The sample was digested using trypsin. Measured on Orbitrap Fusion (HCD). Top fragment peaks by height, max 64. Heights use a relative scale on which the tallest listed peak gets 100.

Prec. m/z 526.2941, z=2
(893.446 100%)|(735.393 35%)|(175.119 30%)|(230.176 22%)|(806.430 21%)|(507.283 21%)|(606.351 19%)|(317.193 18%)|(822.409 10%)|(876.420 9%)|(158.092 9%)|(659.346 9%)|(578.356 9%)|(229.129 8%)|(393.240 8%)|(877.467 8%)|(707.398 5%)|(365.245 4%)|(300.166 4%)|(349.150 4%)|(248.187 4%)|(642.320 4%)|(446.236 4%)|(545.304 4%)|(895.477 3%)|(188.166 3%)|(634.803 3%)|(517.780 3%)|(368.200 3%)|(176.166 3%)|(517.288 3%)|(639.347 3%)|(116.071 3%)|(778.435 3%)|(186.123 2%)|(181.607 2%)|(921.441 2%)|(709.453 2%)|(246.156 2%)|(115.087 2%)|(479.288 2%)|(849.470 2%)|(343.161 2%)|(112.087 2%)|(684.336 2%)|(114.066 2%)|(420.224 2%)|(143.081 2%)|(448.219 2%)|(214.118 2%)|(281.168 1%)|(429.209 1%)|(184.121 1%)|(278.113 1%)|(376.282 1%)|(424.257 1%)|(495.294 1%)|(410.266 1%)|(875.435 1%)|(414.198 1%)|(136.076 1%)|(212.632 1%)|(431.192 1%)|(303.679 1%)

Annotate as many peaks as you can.
y1 +R 175.119, y2 +A 246.156, y3 +A 317.193, y4 +E 446.236, y5 +V 545.304, y6 +N 659.346, b1 +(+229.16)-Y 393.240, b2 +N 507.283, b3 +V 606.351, b4 +E 735.393, b5 +A 806.430, b6 +A 877.467, y1-NH3 158.092, y2-NH3 229.129, y3-NH3 300.166, y4-NH3 429.209, y6-NH3 642.320, a1 365.245, a2 479.288, a3 578.356, a4 707.398, a5 778.435, a6 849.470, precursor-H2O++ 517.288, precursor-NH3++ 517.780, int AA-CO 115.087, int AA 143.081, int NV-CO 186.123, int NV 214.118, int NVE 343.161, int NVEA 414.198, imm(R-NH3) 112.087, imm(Y) 136.076

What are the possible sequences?
(+229.16)-YNVEAAR (0.99)

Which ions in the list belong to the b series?
b1, b2, b3, b4, b5 and b6.

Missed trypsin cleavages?
None present.

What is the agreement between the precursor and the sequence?
That is an error of +7.2 ppm, since the calculated m/z is 526.2903.